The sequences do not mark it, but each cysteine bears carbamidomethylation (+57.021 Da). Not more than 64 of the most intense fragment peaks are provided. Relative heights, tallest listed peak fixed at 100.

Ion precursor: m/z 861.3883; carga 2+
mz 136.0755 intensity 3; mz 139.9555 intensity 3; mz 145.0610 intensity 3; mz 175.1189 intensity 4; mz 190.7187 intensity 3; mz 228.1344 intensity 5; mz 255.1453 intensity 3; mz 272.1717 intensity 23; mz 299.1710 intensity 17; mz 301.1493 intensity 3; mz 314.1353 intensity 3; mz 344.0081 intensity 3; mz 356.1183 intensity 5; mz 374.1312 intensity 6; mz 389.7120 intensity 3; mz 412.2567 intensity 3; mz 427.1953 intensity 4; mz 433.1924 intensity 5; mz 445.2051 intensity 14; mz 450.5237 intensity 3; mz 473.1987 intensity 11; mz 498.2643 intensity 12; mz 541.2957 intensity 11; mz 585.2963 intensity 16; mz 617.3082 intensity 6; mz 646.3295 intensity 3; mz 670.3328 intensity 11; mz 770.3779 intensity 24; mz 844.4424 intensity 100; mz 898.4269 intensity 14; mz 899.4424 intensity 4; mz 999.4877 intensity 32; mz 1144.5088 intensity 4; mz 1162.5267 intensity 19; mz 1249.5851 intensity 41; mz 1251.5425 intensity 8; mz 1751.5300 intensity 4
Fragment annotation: 175.1189: y1 +R, 272.1717: y2 +P, 498.2643: y4 +PE, 585.2963: y5 +S, 770.3779: y7 +GQ, 898.4269: y8 +Q, 999.4877: y9 +T, 1249.5851: y11 +SY, 145.0610: b2 +SG, 374.1312: b5 +DGG, 473.1987: b6 +V, 255.1453: y2-17, 356.1183: b5-18, 445.2051: a6, 301.1493: int. GGVS, 314.1353: int. SPE, 136.0755: immonium Y
Best match: SGDGGVSYTQGQSPEPR - very strong, 99%
Mods: none
Calculated mass: 1720.7653 Da
Error: -1.9 ppm
Source protein: UPF0598 protein C8orf82 (C8orf82, Q6P1X6)
Position in protein: 23-39
Residues whose order the peaks leave open: S1-G2, D3-G5, S7-Y8, G11-Q12, P14-E15

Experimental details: Source species: Homo sapiens. Sample details: method: Q Exactive, LC-MS/MS. Fragmentation was done with HCD.